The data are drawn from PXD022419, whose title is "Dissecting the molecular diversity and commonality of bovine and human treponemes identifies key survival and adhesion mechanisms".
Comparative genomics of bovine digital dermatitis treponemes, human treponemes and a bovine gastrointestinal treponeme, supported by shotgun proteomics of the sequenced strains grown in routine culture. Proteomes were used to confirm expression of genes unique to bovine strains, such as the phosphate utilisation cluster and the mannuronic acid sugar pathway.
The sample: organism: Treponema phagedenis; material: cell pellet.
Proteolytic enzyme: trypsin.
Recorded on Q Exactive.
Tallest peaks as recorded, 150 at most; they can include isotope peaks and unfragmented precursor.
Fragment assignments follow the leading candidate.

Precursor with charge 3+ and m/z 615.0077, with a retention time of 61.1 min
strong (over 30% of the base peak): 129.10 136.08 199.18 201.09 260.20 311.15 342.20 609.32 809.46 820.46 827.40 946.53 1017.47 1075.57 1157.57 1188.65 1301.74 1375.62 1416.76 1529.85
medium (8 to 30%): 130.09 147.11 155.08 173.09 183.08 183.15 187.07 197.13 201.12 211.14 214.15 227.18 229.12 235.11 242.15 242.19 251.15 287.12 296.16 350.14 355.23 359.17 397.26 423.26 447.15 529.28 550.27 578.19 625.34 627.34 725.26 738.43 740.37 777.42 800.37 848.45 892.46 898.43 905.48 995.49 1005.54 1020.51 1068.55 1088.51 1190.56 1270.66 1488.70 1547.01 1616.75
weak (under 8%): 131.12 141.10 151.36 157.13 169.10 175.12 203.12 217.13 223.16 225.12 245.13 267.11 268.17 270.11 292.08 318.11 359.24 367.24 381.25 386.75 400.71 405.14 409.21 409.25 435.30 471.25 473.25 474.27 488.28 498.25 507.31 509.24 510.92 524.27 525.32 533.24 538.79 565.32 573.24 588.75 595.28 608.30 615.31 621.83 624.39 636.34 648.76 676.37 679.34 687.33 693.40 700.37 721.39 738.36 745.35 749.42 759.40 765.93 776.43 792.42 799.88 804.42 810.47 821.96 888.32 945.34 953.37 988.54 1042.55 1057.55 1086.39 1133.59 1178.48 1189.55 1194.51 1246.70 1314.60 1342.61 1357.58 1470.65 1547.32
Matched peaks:
- 147.11: y1 +K
- 260.20: y2 +L
- 397.26: y3 +H
- 525.32: y4 +Q
- 624.39: y5 +V
- 738.43: y6 +N
- 809.46: y7 +A
- 946.53: y8 +H
- 1075.57: y9 +E
- 1188.65: y10 +L
- 1301.74: y11 +I
- 1416.76: y12 +D
- 1529.85: y13 +L
- 821.96: y14++ +L
- 201.09: b2 +EA
- 792.42: b14++
- 129.10: y1-H2O
- 130.09: y1-NH3
- 242.19: y2-H2O
- 507.31: y4-H2O
- 1057.55: y9-H2O
- 529.28: y9-H2O++
- 700.37: y12-NH3++
- 183.08: b2-H2O
- 296.16: b3-H2O
- 409.25: b4-H2O
- 524.27: b5-H2O
- 173.09: a2
- 342.20: int LLD
- 471.25: int DILE
- 810.47: y7 13C
Possible identities:
- EALLDILEHANVQHLK, 99%
Modified residues: none | Calculated mass: 1841.9999 Da | Precursor mass error: +0.7 ppm | Bonds covered: 14 of 15 | Source protein: Galactokinase (galK, A0A0B7GWT2) | Residues: 147-162 | Neutral mass: 1842.001 Da | Stretches of unproven order: E1-A2